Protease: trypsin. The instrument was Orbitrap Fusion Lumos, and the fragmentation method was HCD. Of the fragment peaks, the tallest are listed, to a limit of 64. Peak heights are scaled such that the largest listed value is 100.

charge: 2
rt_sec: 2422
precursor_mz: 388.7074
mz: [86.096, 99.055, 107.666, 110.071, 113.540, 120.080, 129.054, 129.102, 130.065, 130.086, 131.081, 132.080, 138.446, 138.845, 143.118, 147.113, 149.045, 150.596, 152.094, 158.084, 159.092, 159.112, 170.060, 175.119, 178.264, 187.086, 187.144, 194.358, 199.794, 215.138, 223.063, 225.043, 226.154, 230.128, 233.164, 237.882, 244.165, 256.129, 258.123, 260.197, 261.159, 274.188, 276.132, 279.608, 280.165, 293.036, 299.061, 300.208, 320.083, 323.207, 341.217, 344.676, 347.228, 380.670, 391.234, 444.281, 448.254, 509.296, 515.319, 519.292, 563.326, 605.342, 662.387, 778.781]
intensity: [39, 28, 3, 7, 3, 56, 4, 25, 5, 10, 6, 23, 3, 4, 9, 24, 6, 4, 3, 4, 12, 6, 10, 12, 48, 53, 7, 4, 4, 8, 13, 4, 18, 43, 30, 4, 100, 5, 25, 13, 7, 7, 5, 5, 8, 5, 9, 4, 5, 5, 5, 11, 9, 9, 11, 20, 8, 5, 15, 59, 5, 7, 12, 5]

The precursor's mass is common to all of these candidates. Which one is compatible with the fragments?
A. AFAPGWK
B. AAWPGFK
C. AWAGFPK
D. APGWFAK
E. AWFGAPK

C

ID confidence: firm
Assigned peaks: imm. F (120.080), y1-H2O (129.102), y1-NH3 (130.086), y1 (147.113), imm. W (159.092), y2-H2O (226.154), a2 (230.128), y2 (244.165), b2 (258.123), internal AGF (276.132), y6-NH3++ (344.676), y3 (391.234), y4 (448.254), y5 (519.292)